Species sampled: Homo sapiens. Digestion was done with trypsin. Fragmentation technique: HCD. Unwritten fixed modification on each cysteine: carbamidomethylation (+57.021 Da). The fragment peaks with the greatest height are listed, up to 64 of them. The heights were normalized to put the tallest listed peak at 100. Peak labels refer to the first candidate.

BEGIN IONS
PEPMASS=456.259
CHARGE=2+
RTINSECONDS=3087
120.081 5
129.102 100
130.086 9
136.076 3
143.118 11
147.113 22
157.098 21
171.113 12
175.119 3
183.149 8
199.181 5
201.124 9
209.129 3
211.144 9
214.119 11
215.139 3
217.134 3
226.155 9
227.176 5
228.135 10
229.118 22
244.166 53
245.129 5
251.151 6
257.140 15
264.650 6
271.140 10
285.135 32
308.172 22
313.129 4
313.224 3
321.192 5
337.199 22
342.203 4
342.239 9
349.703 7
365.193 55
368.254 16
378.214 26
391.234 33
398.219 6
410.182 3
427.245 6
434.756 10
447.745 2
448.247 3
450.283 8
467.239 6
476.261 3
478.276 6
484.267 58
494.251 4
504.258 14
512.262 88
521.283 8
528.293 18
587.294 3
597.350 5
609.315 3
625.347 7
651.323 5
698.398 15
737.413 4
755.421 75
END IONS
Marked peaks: 147.113 is y1 +K; 244.166 is y2 +P; 391.234 is y3 +F; 528.293 is y4 +H; 264.650 is y4++; 321.192 is y5++ +L; 698.398 is y6 +G; 349.703 is y6++; 755.421 is y7 +G; 378.214 is y7++; 157.098 is b1 +[Carbamyl]-L; 214.119 is b2 +G; 271.140 is b3 +G; 521.283 is b5 +LH; 130.086 is y1-NH3; 226.155 is y2-H2O; 129.102 is a1; 447.745 is precursor-NH3++; 143.118 is internal-GL-CO; 171.113 is internal-GL; 217.134 is internal-FP-CO; 228.135 is internal-GGL; 245.129 is internal-FP; 251.151 is internal-LH; 257.140 is internal-HF-CO; 285.135 is internal-HF; 308.172 is internal-GLH; 365.193 is internal-GGLH; 398.219 is internal-LHF; 120.081 is imm(F); 448.247 is precursor-NH3++ isotope
Match: [Carbamyl]-LGGLHFPK
Probability: 99%
Monoisotopic mass: 910.5025 Da
Explained intensity: 63%
Species: Homo sapiens
Neutral mass: 910.503 Da